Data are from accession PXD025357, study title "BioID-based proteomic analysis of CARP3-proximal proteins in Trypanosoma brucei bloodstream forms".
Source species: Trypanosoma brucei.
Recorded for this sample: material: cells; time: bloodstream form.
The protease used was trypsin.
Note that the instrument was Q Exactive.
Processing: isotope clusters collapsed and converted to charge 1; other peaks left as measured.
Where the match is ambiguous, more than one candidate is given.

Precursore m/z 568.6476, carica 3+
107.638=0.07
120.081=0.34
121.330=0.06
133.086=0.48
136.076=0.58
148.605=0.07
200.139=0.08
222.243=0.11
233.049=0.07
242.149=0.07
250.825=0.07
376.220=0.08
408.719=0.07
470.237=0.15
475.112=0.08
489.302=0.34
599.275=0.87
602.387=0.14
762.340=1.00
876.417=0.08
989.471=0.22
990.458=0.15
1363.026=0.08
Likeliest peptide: (fo)-GRIDEYLNLLLQTK
Probability correct: 85%
Chemical formula: C76H126N20O24; Calculated mass: 1702.9254 Da; Share of listed intensity explained: 66%; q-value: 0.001; Neutral mass: 1702.921 Da; Order not shown by the fragments: G1-D4, L7-N8, Q12-K14
Fragment matches: immonium Y = 136.076, LQ internal = 242.149, y3 = 376.220, b4 = 470.237, y4 = 489.302, b5 = 599.275, y5 = 602.387, b6 = 762.340, b8 = 989.471